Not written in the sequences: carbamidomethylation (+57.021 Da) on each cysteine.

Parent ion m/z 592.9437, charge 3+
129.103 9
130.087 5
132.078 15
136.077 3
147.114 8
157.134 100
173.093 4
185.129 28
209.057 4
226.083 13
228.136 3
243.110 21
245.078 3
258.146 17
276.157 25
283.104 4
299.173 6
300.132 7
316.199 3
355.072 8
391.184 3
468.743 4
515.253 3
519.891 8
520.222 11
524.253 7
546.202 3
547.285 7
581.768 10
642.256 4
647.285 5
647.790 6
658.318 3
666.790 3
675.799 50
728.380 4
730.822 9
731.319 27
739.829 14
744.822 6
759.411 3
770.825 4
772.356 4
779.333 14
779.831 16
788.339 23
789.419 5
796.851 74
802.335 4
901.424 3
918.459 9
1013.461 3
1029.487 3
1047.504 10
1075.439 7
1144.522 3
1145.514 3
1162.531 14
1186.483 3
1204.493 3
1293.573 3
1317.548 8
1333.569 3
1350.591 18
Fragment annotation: 129.103 [y1-H2O] | 130.087 [y1-NH3] | 147.114 [y1] | 157.134 [a2] | 185.129 [b2] | 228.136 [int. IN] | 243.110 [int. NQ] | 245.078 [int. DE] | 258.146 [y2-H2O] | 276.157 [y2] | 299.173 [b3] | 300.132 [int. NQG] | 391.184 [y3] | 515.253 [y8-H2O++] | 524.253 [y8++] | 547.285 [y4] | 581.768 [y9++] | 647.285 [y10++] | 647.790 [y10++ M+1] | 658.318 [y5-H2O] | 666.790 [y11-H2O++] | 675.799 [y11++] | 730.822 [y12-H2O++] | 731.319 [y12-NH3++] | 739.829 [y12++] | 788.339 [y13-NH3++] | 789.419 [y6] | 796.851 [y13++] | 901.424 [y7-NH3] | 918.459 [y7] | 1029.487 [y8-H2O] | 1047.504 [y8] | 1144.522 [y9-H2O] | 1162.531 [y9] | 1293.573 [y10] | 1333.569 [y11-NH3] | 1350.591 [y11]
Proposed peptides:
* AINQGMDEELERDEK	0.99
Backbone bonds with an ion: 12 of 14; Protein: Pyruvate dehydrogenase E1 component subunit beta, mitochondrial (PDHB, P11177); Location: 38-52; Taxon: Homo sapiens; Measured neutral mass: 1775.809 Da; Order not fixed by the main ion series: A1-I2, L10-E11

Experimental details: This one is from Homo sapiens. Fragmentation was carried out by HCD.